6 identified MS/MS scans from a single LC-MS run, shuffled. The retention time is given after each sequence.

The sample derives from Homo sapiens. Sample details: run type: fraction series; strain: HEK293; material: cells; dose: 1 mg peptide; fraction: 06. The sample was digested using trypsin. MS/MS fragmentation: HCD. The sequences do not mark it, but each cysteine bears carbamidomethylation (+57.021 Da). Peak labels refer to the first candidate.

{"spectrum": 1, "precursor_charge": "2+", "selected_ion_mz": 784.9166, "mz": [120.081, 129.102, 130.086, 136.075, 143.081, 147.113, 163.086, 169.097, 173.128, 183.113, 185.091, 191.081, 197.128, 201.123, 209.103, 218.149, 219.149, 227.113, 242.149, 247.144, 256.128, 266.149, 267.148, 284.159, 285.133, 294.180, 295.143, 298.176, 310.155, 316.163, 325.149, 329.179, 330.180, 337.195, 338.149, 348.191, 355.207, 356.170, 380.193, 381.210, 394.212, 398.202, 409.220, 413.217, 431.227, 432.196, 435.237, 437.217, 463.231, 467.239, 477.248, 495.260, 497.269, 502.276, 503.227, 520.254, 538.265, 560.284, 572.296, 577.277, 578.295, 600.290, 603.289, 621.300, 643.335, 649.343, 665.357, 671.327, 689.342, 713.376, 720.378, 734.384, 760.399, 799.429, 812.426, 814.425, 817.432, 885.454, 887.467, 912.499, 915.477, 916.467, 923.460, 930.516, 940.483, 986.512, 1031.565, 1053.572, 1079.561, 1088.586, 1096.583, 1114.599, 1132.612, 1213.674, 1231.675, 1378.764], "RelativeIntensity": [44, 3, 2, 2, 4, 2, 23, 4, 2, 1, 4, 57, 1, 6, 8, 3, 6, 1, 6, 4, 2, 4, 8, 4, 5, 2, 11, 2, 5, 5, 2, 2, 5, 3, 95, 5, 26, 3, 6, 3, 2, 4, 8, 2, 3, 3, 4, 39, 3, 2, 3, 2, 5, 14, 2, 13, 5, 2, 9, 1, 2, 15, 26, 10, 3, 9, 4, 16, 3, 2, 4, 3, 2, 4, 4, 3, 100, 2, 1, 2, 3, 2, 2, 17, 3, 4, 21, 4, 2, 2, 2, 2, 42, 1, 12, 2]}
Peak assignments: 147.113 (y1 +K), 218.149 (y2 +A), 355.207 (y3 +H), 502.276 (y4 +F), 649.343 (y5 +F), 720.378 (y6 +A), 817.432 (y7 +P), 409.220 (y7²⁺), 930.516 (y8 +L), 1031.565 (y9 +T), 1132.612 (y10 +T), 1231.675 (y11 +V), 191.081 (b1 +[Carbamyl]-F), 338.149 (b2 +F), 437.217 (b3 +V), 538.265 (b4 +T), 129.102 (y1-H2O), 130.086 (y1-NH3), 201.123 (y2-NH3), 337.195 (y3-H2O), 1114.599 (y10-H2O), 1213.674 (y11-H2O), 520.254 (b4-H2O), 621.300 (b5-H2O), 734.384 (b6-H2O), 163.086 (a1), 310.155 (a2), 169.097 (internal-PA), 209.103 (internal-HA), 219.149 (internal-FV-CO), 247.144 (internal-FV), 267.148 (internal-FF-CO), 285.133 (internal-FH), 295.143 (internal-FF), 316.163 (internal-PAF), 330.180 (internal-FVT-H2O), 348.191 (internal-FVT), 356.170 (internal-FHA), 463.231 (internal-PAFF), 600.290 (internal-PAFFH), 671.327 (internal-PAFFHA), 120.081 (F immonium)
Suggested sequence: [Carbamyl]-FFVTTLPAFFHAK [firm]
tR = 168.5 min

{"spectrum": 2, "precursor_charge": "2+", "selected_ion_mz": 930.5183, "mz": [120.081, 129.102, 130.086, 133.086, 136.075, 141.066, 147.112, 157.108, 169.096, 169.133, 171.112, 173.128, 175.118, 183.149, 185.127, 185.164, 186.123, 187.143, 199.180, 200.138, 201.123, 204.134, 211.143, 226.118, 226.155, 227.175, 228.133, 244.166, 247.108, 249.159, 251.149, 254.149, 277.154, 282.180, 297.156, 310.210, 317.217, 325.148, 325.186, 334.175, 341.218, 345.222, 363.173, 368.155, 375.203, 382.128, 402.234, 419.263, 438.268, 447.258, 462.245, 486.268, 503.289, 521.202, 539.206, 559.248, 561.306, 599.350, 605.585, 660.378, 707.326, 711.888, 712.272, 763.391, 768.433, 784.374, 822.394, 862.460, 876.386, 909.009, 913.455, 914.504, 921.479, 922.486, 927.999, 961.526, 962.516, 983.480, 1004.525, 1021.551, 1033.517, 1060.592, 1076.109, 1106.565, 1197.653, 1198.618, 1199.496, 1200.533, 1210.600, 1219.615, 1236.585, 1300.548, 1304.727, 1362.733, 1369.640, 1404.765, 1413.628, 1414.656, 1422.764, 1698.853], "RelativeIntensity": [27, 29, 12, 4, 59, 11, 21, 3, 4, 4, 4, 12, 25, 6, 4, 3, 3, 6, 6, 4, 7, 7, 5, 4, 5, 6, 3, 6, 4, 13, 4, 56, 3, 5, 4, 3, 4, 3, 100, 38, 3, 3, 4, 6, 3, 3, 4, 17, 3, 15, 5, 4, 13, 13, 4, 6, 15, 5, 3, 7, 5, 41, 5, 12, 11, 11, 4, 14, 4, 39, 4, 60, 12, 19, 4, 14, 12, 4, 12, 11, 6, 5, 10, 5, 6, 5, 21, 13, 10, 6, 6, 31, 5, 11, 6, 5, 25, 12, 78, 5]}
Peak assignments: 147.112 (y1 +K), 204.134 (y2 +G), 317.217 (y3 +I), 763.391 (y9), 862.460 (y10 +V), 961.526 (y11 +V), 1060.592 (y12 +V), 1197.653 (y13 +H), 1422.764 (y16 +PGA), 711.888 (y16²⁺), 768.433 (y17²⁺ +L), 141.066 (b1 +[Carbamyl]-P), 254.149 (b2 +L), 325.186 (b3 +A), 438.268 (b4 +L), 129.102 (y1-H2O), 130.086 (y1-NH3), 186.123 (y2-H2O), 1404.765 (y16-H2O), 226.155 (a2), 226.118 (internal-PGA), 228.133 (internal-GIG), 282.180 (internal-ALP), 363.173 (internal-PGAH), 462.245 (internal-PGAHV)
Suggested sequence: [Carbamyl]-PLALPGAHVVVTGGSSGIGK [firm]
tR = 82.1 min

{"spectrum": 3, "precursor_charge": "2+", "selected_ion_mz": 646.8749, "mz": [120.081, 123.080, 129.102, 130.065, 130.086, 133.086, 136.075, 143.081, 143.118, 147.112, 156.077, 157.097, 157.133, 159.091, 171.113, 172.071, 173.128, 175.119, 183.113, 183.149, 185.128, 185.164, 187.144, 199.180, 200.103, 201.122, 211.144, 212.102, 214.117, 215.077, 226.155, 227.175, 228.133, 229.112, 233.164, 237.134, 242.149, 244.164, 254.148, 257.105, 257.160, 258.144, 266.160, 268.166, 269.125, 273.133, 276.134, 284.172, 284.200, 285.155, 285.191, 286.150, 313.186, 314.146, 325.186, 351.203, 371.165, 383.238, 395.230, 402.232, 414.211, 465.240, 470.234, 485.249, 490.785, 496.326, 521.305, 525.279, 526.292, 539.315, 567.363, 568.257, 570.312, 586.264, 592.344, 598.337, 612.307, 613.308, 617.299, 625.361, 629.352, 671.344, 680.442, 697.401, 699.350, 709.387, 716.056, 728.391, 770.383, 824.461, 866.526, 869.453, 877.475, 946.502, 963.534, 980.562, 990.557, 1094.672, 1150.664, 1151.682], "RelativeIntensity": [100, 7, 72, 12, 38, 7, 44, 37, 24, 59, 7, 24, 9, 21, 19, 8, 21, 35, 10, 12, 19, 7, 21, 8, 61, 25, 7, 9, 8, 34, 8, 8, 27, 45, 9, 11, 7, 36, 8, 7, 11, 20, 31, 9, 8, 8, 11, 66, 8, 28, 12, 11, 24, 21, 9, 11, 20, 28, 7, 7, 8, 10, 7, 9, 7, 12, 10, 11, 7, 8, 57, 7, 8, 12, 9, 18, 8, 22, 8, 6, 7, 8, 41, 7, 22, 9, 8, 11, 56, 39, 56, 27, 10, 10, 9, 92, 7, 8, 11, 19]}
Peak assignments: 147.112 (y1 +K), 284.172 (y2 +H), 383.238 (y3 +V), 496.326 (y4 +L), 567.363 (y5 +A), 680.442 (y6 +L), 866.526 (y7 +W), 980.562 (y8 +N), 490.785 (y8²⁺), 1150.664 (y10 +GL), 143.081 (b1 +[Carbamyl]-V), 200.103 (b2 +G), 313.186 (b3 +L), 613.308 (b5 +NW), 129.102 (y1-H2O), 130.086 (y1-NH3), 266.160 (y2-H2O), 963.534 (y8-NH3), 285.191 (a3), 285.155 (internal-GLN), 414.211 (internal-LNW), 485.249 (internal-NWLA), 159.091 (W immonium)
Suggested sequence: [Carbamyl]-VGLNWLALVHK [firm]
tR = 132.0 min

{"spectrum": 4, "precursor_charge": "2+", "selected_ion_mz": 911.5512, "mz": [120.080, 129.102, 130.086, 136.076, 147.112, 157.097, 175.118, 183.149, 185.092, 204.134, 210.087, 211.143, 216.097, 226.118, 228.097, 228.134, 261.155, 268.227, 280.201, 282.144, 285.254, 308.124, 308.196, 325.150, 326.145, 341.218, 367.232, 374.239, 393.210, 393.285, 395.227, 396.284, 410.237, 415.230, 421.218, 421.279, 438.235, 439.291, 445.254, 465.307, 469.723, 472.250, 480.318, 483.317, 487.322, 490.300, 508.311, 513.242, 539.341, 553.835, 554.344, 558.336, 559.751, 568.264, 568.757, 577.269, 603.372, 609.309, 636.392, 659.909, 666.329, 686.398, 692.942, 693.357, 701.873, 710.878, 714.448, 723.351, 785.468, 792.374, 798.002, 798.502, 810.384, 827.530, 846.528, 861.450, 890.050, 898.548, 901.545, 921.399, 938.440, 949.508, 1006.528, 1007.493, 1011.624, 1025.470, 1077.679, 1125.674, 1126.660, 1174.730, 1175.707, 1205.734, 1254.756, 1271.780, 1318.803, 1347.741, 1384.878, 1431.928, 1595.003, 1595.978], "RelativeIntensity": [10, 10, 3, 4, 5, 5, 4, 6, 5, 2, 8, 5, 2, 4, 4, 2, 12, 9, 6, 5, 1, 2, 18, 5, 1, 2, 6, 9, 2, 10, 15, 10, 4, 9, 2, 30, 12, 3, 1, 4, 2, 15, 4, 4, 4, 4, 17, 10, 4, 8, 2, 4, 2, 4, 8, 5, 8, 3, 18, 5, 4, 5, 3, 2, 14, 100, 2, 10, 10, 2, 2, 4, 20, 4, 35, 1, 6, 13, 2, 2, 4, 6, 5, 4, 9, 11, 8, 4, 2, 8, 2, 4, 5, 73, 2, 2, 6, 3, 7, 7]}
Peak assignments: 147.112 (y1 +K), 261.155 (y2 +N), 374.239 (y3 +L), 487.322 (y4 +I), 714.448 (y6 +QV), 827.530 (y7 +L), 1077.679 (y9 +HL), 539.341 (y9²⁺), 1174.730 (y10 +P), 1271.780 (y11 +P), 636.392 (y11²⁺), 1384.878 (y12 +L), 692.942 (y12²⁺), 1595.003 (y14 +PI), 798.002 (y14²⁺), 846.528 (y15²⁺ +P), 228.097 (b2 +[Carbamyl]-SP), 325.150 (b3 +P), 438.235 (b4 +I), 129.102 (y1-H2O), 130.086 (y1-NH3), 1254.756 (y11-NH3), 210.087 (b2-H2O), 410.237 (a4), 308.196 (internal-PPI), 341.218 (internal-LQV), 421.279 (internal-PPIL), 445.254 (internal-LPPH), 558.336 (internal-PPHLL), 686.398 (internal-PPHLLQ)
Suggested sequence: [Carbamyl]-SPPILPPHLLQVILNK [firm]
tR = 160.7 min

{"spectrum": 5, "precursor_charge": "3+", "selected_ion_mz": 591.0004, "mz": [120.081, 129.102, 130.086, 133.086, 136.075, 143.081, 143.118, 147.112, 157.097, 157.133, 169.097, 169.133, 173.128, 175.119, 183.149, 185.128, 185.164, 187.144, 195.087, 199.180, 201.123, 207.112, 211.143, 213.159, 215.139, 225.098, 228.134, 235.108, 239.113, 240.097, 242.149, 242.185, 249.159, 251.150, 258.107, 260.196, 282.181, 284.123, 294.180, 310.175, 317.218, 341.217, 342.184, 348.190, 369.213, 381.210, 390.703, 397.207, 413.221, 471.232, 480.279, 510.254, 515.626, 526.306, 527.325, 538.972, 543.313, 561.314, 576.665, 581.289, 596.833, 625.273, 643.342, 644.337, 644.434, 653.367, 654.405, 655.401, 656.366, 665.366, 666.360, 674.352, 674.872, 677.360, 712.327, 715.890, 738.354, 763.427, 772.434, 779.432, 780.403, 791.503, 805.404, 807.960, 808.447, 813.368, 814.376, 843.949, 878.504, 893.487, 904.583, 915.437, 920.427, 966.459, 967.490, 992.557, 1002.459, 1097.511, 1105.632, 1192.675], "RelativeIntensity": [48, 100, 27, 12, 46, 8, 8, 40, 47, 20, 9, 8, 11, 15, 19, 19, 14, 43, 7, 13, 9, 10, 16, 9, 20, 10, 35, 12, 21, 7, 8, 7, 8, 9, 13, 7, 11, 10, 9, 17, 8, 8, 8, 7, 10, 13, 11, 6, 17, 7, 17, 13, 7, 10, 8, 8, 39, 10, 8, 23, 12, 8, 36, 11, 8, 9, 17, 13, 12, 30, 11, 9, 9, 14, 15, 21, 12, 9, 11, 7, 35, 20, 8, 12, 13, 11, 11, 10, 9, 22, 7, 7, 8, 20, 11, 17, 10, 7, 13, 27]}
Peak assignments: 147.112 (y1 +K), 310.175 (y2 +Y), 480.279 (y4 +GL), 643.342 (y5 +Y), 780.403 (y6 +H), 390.703 (y6²⁺), 893.487 (y7 +L), 992.557 (y8 +V), 1105.632 (y9 +L), 1192.675 (y10 +S), 596.833 (y10²⁺), 665.366 (y11²⁺ +H), 715.890 (y12²⁺ +T), 772.434 (y13²⁺ +L), 807.960 (y14²⁺ +A), 538.972 (y14³⁺), 157.097 (b1 +[Carbamyl]-L), 228.134 (b2 +A), 341.217 (b3 +L), 666.360 (b6 +THS), 779.432 (b7 +L), 878.504 (b8 +V), 674.872 (b12²⁺), 130.086 (y1-NH3), 656.366 (y11-H2O²⁺), 763.427 (y13-H2O²⁺), 561.314 (b5-H2O), 129.102 (a1), 157.133 (internal-AL-CO), 173.128 (internal-SL-CO), 185.128 (internal-AL), 185.164 (internal-LV-CO), 187.144 (internal-LT-CO), 201.123 (internal-SL), 213.159 (internal-LV), 215.139 (internal-LT), 225.098 (internal-HS), 239.113 (internal-TH), 251.150 (internal-LH), 471.232 (internal-LHYG), 136.075 (Y immonium)
Suggested sequence: [Carbamyl]-LALTHSLVLHYGLYK [firm]
tR = 101.0 min

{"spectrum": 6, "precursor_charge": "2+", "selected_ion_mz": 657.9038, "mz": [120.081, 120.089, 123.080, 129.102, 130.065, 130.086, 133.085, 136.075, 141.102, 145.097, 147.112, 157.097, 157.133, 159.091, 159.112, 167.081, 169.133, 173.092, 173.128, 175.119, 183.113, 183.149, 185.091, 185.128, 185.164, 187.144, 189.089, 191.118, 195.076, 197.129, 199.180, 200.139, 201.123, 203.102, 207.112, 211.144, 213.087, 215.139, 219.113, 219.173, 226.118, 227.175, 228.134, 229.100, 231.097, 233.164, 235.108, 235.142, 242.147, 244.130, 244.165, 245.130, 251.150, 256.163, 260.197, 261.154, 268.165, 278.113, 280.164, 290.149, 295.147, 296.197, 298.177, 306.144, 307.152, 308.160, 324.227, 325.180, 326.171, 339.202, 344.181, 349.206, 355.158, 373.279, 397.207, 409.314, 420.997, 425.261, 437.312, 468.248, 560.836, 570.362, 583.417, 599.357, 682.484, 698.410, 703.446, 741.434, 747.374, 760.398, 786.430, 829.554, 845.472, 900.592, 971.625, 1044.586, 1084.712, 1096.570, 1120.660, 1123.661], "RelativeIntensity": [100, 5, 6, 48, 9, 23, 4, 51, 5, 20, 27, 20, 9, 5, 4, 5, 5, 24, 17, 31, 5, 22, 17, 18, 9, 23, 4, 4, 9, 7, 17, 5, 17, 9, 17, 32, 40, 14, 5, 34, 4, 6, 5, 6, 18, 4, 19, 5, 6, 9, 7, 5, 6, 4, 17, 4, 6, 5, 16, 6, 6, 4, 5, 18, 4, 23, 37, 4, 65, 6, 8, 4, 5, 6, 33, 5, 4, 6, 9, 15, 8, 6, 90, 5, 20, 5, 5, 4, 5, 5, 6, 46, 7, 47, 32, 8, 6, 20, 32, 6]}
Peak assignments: 147.112 (y1 +K), 260.197 (y2 +L), 373.279 (y3 +L), 583.417 (y5 +PL), 682.484 (y6 +V), 829.554 (y7 +F), 900.592 (y8 +A), 971.625 (y9 +A), 1084.712 (y10 +L), 231.097 (b2 +Q[Deamidated]T), 344.181 (b3 +L), 129.102 (y1-H2O), 130.086 (y1-NH3), 213.087 (b2-H2O), 326.171 (b3-H2O), 397.207 (b4-H2O), 468.248 (b5-H2O), 203.102 (a2), 256.163 (internal-LAA), 290.149 (internal-AAF), 324.227 (internal-PLL), 437.312 (internal-PLLL), 120.081 (F immonium)
Suggested sequence: Q[Deamidated]TLAAFVPLLLK [firm]
tR = 143.4 min